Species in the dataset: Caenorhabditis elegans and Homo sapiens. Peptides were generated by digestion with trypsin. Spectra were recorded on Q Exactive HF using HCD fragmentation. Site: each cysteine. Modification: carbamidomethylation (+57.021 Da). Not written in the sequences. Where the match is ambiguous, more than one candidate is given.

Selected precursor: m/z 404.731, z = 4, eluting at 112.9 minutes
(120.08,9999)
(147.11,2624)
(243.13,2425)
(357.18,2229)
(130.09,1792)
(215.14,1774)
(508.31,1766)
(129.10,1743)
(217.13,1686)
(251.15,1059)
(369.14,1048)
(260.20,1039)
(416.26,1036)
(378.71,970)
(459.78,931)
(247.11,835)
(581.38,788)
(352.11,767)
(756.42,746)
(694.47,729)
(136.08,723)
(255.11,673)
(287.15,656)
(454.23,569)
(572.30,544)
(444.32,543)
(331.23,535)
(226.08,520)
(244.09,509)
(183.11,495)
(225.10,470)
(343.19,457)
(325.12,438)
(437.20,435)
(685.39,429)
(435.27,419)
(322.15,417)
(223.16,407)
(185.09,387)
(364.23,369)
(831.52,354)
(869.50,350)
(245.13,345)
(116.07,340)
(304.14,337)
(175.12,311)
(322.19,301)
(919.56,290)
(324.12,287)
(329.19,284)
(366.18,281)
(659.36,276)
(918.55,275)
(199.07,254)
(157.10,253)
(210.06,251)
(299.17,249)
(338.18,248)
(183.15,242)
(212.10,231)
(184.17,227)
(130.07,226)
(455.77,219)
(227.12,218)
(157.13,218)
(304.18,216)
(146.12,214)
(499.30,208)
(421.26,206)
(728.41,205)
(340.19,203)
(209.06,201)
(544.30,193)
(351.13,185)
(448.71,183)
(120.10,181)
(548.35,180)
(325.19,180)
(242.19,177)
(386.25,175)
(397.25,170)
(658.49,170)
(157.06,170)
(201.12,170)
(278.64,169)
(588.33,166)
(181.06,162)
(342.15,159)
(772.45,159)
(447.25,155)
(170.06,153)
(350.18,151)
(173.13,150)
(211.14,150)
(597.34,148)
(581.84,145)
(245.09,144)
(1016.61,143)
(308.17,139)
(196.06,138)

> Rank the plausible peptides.
LENPFPSHLHLAIK
Probability: 99%

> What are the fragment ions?
120.08,imm. F
147.11,y1
243.13,b2
357.18,b3
130.09,y1-NH3
215.14,a2
508.31,y9++
129.10,y1-H2O
217.13,internal PF-CO
251.15,internal HL
260.20,y2
416.26,y7++
459.78,y8++
581.38,y5
694.47,y6
454.23,b4
572.30,internal PSHLH
444.32,y4
331.23,y3
226.08,internal EN-H2O
244.09,internal EN
225.10,internal SH
437.20,b4-NH3
435.27,internal LHLA
322.15,internal PSH
223.16,internal HL-CO
185.09,internal PS
364.23,internal LHL
831.52,y7
245.13,internal PF
304.14,internal PSH-H2O
322.19,internal HLA
919.56,y8 isotope
918.55,y8
157.10,internal PS-CO
338.18,internal SHL
212.10,internal NP
499.30,y9-H2O++
242.19,y2-H2O
581.84,y10++

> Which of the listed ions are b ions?
b2, b3 and b4.

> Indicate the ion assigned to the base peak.
That peak, m/z 120.08, is imm. F: the immonium ion of phenylalanine.

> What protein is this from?
1-phosphatidylinositol-3-phosphate 5-kinase (ppk-3, A0A8D9I628, Caenorhabditis elegans), residues 1130 to 1143.

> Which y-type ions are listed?
y1, y2, y3, y4, y5, y6, y7, y8, y9 and y10.